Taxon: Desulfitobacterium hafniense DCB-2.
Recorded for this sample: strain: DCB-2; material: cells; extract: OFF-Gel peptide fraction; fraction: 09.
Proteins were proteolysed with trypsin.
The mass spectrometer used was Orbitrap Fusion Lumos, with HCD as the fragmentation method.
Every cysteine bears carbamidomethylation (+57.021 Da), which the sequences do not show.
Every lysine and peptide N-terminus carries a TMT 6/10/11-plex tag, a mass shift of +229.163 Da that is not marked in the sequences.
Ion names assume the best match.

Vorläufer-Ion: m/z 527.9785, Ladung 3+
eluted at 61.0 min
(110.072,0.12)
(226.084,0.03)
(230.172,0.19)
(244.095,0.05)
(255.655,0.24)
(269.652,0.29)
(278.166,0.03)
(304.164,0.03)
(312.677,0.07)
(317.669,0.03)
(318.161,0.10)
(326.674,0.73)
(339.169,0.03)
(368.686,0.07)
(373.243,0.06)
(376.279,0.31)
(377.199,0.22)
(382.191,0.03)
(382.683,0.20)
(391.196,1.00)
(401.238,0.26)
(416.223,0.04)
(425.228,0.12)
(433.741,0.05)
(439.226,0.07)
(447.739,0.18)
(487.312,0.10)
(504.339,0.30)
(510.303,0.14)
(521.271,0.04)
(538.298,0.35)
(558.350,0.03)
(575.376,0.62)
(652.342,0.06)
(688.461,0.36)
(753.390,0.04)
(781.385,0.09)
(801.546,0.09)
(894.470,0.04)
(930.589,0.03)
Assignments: {"376.279": "y1 +K", "504.339": "y2 +Q", "575.376": "y3 +A", "688.461": "y4 +L", "801.546": "y5 +L", "930.589": "y6 +E", "401.238": "b2 +GN", "538.298": "b3 +H", "269.652": "b3^2", "652.342": "b4 +N", "326.674": "b4^2", "781.385": "b5 +E", "391.196": "b5^2", "894.470": "b6 +L", "447.739": "b6^2", "487.312": "y2-NH3", "558.350": "y3-NH3", "521.271": "b3-NH3", "317.669": "b4-H2O^2", "318.161": "b4-NH3^2", "382.191": "b5-H2O^2", "382.683": "b5-NH3^2", "439.226": "b6-NH3^2", "373.243": "a2", "510.303": "a3", "753.390": "a5", "226.084": "internal NE-H2O", "244.095": "internal NE", "110.072": "immonium H", "230.172": "cleaved tag"}
Candidate: GNHNELLAQK
Estimated confidence: near certain
Modifications: only the fixed ones | Molecular formula: C63[13C]8H118N18[15N]2O20 | Calculated monoisotopic mass: 1580.9040 Da | Matched intensity: 87% | Bond coverage: 8 of 9 | Precursor neutral mass: 1580.914 Da | Order taken from the database: G1-N2